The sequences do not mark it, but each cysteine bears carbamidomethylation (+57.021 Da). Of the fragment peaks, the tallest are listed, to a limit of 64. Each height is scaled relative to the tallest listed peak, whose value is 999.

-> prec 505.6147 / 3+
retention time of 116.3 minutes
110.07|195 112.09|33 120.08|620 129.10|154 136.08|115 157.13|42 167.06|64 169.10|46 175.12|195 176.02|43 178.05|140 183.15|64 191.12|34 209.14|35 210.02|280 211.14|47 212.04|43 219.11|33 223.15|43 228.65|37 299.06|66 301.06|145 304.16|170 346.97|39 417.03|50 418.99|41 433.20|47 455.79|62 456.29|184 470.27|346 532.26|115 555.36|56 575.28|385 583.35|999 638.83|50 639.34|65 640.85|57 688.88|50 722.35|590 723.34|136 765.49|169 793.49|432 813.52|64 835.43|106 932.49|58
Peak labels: y1 +R 175.12, y2 +E 304.16, y3 +E 433.20, y5 +AA 575.28, y6 +F 722.35, y7 +L 835.43, y8 +P 932.49, b4 470.27, b5 +L 583.35, b7 +PL 793.49, a5 555.36, a7 765.49, int LP-CO 183.15, int FA-CO 191.12, int LP 211.14, int FA 219.11, immonium R-NH3 112.09, immonium F 120.08
Peptide: RIAELPLFAAEER - 99%
PTMs: none; Monoisotopic mass: 1513.8253 Da; Error: -2.0 ppm; Intensity explained: 65%; Cleavages seen: 8 of 12; Source protein: PvdL (pvdL, Q9I157); Order not fixed by the main ion series: R1-E4

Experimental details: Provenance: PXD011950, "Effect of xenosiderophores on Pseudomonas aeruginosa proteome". Sample organism: Pseudomonas aeruginosa PAO1. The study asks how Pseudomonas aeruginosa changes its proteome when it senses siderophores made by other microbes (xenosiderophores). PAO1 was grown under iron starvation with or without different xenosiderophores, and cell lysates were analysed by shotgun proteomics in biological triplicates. Cells lysed by sonication; protein precipitated with ammonium acetate in methanol, reduced, alkylated and digested with trypsin; nanoLC-MS/MS on an EASY-nLC 1000 with a Q Exactive Plus, label-free shotgun proteomics. Protease for the digest: trypsin.